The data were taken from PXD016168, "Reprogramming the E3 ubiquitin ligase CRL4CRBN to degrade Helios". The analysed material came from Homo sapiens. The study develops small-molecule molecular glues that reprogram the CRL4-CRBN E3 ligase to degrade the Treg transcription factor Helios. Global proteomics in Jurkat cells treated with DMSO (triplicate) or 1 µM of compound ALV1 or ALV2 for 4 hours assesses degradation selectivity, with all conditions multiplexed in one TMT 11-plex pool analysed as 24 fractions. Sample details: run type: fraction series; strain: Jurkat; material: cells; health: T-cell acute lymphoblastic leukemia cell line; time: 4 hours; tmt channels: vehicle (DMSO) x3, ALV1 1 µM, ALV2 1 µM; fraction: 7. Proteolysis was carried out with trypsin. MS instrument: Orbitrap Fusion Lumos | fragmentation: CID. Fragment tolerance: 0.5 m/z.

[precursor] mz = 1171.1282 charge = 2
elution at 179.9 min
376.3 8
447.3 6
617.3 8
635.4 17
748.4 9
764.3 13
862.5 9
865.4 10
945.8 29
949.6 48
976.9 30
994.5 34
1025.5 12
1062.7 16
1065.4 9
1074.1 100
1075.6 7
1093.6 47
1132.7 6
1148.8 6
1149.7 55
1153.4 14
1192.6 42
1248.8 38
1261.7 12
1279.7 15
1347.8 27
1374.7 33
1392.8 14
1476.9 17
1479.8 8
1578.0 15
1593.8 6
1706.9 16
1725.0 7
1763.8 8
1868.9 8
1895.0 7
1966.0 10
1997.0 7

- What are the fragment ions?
  1149.7 y9
949.6 y7
1093.6 b8
1192.6 b9
1248.8 y10
994.5 b7
1374.7 b11-H2O
1347.8 y11
1476.9 y12
635.4 y4
1062.7 y8
1706.9 b14
1279.7 b10
1578.0 y13
1392.8 b11
764.3 b5
1261.7 b10-H2O
1966.0 b17
865.4 b6
862.5 y6
748.4 y5
1868.9 y16
1763.8 b15
617.3 b4
376.3 y1
1479.8 b12
1997.0 y17
1075.6 b8-H2O
1725.0 y14
1895.0 b16
447.3 y2
1132.7 y9-NH3
1593.8 b13

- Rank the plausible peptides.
  1. (+229.16)-DQGSFTEVVSISNLGMAK(+229.16)	confident, 99%

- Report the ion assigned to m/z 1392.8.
  The ion at m/z 1392.8 is b11, corresponding to the first 11 residues (DQGSFTEVVSI), charge 1+.

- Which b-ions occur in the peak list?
  b4, b5, b6, b7, b8, b9, b10, b11, b12, b13, b14, b15, b16 and b17.